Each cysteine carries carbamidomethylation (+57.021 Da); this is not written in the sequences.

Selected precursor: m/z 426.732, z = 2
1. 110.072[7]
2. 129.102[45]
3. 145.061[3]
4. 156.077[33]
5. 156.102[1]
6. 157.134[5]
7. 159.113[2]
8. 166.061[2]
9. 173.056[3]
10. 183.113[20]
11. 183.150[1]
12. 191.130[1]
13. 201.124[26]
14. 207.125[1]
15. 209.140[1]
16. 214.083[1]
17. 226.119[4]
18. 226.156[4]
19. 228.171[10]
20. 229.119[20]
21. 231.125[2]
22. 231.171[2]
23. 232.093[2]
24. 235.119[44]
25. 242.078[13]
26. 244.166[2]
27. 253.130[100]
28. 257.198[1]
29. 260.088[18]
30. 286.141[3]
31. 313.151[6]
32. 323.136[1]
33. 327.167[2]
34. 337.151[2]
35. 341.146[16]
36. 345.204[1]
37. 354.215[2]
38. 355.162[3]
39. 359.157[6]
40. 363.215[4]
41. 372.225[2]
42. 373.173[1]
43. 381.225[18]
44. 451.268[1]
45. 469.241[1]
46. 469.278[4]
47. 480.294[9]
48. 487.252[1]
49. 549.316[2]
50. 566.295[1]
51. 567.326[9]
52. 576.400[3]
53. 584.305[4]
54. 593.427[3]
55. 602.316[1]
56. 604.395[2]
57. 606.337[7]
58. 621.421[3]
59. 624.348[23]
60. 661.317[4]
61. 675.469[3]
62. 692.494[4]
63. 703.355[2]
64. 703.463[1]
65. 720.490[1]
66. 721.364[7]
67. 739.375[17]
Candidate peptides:
1) LDGSVKPH, probability 99%
Calculated mass: 851.4501 Da | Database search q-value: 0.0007 | Protein match: Protein disulfide-isomerase 2 (pdi-2, Q17770) | Position in protein: 343-350 | Taxon: Caenorhabditis elegans | Termini: one end was not made by the enzyme | Order not shown by the fragments: none
Matched peaks: 253.130 y2+ | 235.119 y2-H2O+ | 156.077 y1+ | 201.124 a2+ | 624.348 y6+ | 229.119 b2+ | 260.088 int DGS | 381.225 y3+ | 739.375 y7+ | 242.078 int DGS-H2O | 228.171 int VK | 567.326 y5+ | 480.294 y4+ | 721.364 y7-H2O+ | 606.337 y6-H2O+ | 110.072 immonium H | 359.157 int DGSV | 226.156 int KP | 363.215 y3-H2O+ | 286.141 b3+ | 173.056 int DG | 145.061 int GS | 355.162 b4-H2O+ | 372.225 int GSVK | 549.316 y5-H2O+ | 373.173 b4+

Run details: Taxonomy: Caenorhabditis elegans. Sample details: strain: syp-4::ha(ie29); gfp::cosa-1(meIs8); genotype: HA-tagged SYP-4, GFP-tagged COSA-1; material: meiotic nuclei from germline; time: young adult (48 hours after L1); medium: peptone-enriched nematode growth medium with E. coli OP50; treatment: bait: anti-HA antibody (SYP-4::HA); extract: anti-HA immunoprecipitation, in-gel digestion. Protein cleavage by chymotrypsin.